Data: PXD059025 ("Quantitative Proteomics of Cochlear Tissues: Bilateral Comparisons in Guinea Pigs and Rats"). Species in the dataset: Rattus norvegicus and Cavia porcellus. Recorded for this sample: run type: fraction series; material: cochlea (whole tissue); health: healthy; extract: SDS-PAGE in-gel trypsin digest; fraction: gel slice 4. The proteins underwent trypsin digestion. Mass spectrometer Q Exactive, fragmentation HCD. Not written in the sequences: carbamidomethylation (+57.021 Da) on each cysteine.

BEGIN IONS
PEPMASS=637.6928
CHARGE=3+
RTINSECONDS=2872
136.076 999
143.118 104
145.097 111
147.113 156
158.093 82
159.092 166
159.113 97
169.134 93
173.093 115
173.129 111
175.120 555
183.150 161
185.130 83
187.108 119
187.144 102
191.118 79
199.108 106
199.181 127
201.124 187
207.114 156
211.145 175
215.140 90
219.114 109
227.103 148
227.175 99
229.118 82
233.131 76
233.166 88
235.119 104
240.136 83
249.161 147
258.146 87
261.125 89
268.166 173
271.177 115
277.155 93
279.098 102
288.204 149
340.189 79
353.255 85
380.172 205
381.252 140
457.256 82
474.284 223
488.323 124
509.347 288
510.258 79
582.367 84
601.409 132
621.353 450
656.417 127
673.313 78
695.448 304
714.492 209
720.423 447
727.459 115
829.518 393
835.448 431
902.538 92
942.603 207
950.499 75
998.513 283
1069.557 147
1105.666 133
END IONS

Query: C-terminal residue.
Arginine, symbol R.

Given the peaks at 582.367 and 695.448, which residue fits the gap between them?
Measured gap 113.081 versus residue mass 113.084: a match to leucine or isoleucine (L/I).

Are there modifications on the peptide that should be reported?
Nope.

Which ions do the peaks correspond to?
m/z 175.12: y1
m/z 288.20: y2
m/z 474.28: y3
m/z 621.35: y4
m/z 720.42: y5
m/z 835.45: y6
m/z 998.51: y7
m/z 1069.56: y8
m/z 187.11: b2
m/z 582.37: b6
m/z 695.45: b7
m/z 158.09: y1-NH3
m/z 271.18: y2-NH3
m/z 457.26: y3-NH3
m/z 159.11: a2
m/z 183.15: internal-PL-CO
m/z 191.12: internal-FA-CO
m/z 211.15: internal-PL
m/z 219.11: internal-FA
m/z 268.17: internal-PLG
m/z 279.10: internal-YD
m/z 381.25: internal-PLGL
m/z 136.08: Imm-Y
m/z 159.09: Imm-W

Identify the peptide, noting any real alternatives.
SVKPLGLFAYDVFWLR (prob. 0.99)

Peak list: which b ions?
b2, b6 and b7.